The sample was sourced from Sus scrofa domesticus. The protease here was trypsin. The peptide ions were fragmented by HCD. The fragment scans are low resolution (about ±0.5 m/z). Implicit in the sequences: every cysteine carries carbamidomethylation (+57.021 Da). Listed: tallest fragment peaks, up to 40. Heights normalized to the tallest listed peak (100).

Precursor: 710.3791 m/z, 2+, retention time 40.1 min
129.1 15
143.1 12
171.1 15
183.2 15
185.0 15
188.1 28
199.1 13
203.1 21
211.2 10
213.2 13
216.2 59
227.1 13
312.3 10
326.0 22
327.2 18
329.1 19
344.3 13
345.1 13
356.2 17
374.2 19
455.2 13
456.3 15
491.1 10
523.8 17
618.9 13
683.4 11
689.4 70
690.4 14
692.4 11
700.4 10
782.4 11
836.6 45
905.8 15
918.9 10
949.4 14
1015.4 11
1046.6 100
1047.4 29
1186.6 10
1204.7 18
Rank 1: NTGTPLFPTSGVTK (prob. 0.90)
Calculated monoisotopic mass: 1418.7405 Da
Matched intensity: 60%
Backbone bonds with an ion: 6 of 13
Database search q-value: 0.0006
Peak identities:
129.1 15 y1-H2O
143.1 12 n/a
171.1 15 n/a
183.2 15 n/a
185.0 15 n/a
188.1 28 a2
199.1 13 b2-NH3
203.1 21 n/a
211.2 10 n/a
213.2 13 n/a
216.2 59 b2
227.1 13 n/a
312.3 10 n/a
326.0 22 n/a
327.2 18 n/a
329.1 19 y3-H2O
344.3 13 n/a
345.1 13 n/a
356.2 17 b4-H2O
374.2 19 b4
455.2 13 n/a
456.3 15 n/a
491.1 10 y5
523.8 17 y10++
618.9 13 n/a
683.4 11 n/a
689.4 70 y7
690.4 14 y7 13C
692.4 11 n/a
700.4 10 n/a
782.4 11 n/a
836.6 45 y8
905.8 15 n/a
918.9 10 n/a
949.4 14 y9
1015.4 11 n/a
1046.6 100 y10
1047.4 29 y10 13C
1186.6 10 n/a
1204.7 18 y12